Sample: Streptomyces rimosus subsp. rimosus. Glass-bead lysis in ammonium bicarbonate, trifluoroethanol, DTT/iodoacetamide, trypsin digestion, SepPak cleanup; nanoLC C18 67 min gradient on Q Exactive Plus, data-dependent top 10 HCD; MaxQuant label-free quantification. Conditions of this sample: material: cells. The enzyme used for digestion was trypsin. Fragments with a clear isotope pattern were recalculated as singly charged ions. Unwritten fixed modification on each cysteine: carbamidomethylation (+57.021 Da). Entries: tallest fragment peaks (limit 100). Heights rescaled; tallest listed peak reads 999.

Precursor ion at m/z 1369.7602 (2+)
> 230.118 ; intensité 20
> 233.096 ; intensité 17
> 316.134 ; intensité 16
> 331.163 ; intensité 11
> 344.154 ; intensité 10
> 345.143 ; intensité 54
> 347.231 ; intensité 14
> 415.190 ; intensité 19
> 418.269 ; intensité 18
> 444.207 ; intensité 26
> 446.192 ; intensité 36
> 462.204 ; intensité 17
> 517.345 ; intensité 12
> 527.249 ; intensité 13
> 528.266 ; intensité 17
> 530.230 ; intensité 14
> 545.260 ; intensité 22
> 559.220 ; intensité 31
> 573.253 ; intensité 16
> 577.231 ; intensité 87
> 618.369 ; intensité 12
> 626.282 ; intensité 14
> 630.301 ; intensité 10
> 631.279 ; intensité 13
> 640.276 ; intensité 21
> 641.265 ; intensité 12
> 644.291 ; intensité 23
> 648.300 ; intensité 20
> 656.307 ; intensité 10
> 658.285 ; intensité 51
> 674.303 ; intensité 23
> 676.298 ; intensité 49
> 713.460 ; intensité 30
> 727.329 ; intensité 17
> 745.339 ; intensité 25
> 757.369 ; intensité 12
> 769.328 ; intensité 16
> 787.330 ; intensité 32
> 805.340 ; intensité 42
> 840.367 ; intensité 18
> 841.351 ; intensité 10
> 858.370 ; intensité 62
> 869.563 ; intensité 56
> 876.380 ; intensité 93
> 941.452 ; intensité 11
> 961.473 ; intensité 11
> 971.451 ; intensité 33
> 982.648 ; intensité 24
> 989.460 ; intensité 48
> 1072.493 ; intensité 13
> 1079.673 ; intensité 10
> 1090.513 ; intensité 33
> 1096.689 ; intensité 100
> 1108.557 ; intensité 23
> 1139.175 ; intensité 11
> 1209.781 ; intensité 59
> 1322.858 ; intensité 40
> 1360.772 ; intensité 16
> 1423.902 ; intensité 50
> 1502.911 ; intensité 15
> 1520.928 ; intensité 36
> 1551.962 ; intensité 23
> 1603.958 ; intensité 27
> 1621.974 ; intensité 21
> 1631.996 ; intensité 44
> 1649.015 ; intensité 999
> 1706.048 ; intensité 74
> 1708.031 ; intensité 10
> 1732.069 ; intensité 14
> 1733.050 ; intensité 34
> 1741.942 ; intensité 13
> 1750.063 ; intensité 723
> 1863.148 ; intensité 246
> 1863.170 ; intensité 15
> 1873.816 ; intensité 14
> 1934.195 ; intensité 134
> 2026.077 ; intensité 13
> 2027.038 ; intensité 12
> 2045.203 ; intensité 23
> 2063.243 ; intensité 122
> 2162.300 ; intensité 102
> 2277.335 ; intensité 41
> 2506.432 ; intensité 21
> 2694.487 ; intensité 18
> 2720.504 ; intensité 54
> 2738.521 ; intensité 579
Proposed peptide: MTTQDVEAITPQTLINIRPVVASIK
Estimated probability: 99%
Theoretical neutral mass: 2737.5048 Da
Bond coverage: 19 of 24
Taxon: Streptomyces rimosus
Observed mass: 2737.506 Da
Residues the ladder does not order: M1-T2, T3-Q4, P19-V20, S23-K25
Fragment annotation: y3 (347.231), y4 (418.269), y5 (517.345), y7 (713.460), y8 (869.563), y9 (982.648), y10 (1096.689), y11 (1209.781), y12 (1322.858), y13 (1423.902), y14 (1551.962), y15 (1649.015), y16 (1750.063), y17 (1863.148), y18 (1934.195), y19 (2063.243), y20 (2162.300), y21 (2277.335), y21++ (1139.175), y23 (2506.432), b2 (233.096), b4 (462.204), b5 (577.231), b6 (676.298), b7 (805.340), b8 (876.380), b9 (989.460), b10 (1090.513), b18 (2026.077), y10-NH3 (1079.673), y15-NH3 (1631.996), y16-H2O (1732.069), y16-NH3 (1733.050), y19-H2O (2045.203), b3-H2O (316.134), b5-H2O (559.220), b6-H2O (658.285), b7-H2O (787.330), b8-H2O (858.370), b9-H2O (971.451), b10-H2O (1072.493), a9 (961.473), precursor-H2O++ (1360.772), precursor (2738.521), int. TTQ (331.163), int. TQD (345.143), int. TQDV (444.207), int. TTQD (446.192)